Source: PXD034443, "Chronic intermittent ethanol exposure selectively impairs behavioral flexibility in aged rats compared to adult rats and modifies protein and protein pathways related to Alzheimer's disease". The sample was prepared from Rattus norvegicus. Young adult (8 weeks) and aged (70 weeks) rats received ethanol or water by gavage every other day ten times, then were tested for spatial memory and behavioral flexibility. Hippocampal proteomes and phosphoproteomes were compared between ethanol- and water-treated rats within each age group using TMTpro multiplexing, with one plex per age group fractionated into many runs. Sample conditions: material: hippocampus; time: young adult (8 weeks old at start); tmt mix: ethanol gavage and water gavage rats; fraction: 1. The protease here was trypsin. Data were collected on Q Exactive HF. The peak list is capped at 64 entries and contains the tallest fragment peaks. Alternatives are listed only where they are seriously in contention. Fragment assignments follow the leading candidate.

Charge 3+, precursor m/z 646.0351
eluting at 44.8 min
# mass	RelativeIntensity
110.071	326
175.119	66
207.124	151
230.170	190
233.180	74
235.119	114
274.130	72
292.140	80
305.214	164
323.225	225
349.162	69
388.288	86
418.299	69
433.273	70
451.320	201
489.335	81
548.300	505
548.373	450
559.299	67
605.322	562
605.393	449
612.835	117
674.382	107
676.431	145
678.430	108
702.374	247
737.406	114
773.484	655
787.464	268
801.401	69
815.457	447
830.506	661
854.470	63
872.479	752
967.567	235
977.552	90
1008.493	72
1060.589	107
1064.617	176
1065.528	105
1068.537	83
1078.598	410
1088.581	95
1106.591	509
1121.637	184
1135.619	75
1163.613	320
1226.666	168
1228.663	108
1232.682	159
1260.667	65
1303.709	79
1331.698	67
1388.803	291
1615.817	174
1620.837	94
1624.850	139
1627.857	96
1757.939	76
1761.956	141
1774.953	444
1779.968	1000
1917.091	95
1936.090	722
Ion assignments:
451.32 y1 +K[TMTpro]
548.37 y2 +P
605.39 y3 +G
676.43 y4 +A
773.48 y5 +P
830.51 y6 +G
967.57 y7 +H
1064.62 y8 +P
1121.64 y9 +G
1388.80 y12 +GPI
433.27 b2 +[TMTpro]-GA
548.30 b3 +D
605.32 b4 +G
702.37 b5 +P
815.46 b6 +I
872.48 b7 +G
1106.59 b9 +PH
1163.61 b10 +G
1260.67 b11 +P
1331.70 b12 +A
854.47 b7-H2O
1088.58 b9-H2O
674.38 a5
787.46 a6
1078.60 a9
1135.62 a10
1303.71 a12
1936.09 parent
207.12 internal PH-CO
235.12 internal PH
292.14 internal GPH
349.16 internal GPHG
559.30 internal PIGPHG
110.07 H immonium
305.21 whole tag
Candidates:
1) [TMTpro]-GADGPIGPHGPAGPK[TMTpro], probability 0.99
Modified residues: a TMTpro tag on the N-terminus and a TMTpro tag on K15 | Calculated monoisotopic mass: 1935.0823 Da | Error: +0.6 ppm | Share of listed intensity explained: 69% | Backbone bonds with an ion: 13 of 14 | From protein: Collagen type XXV alpha 1 chain (Col25a1, M0RAM0) | Residues: 568-582 | Protein's organism: Rattus norvegicus | Neutral mass: 1935.083 Da | Residues the ladder does not order: G1-A2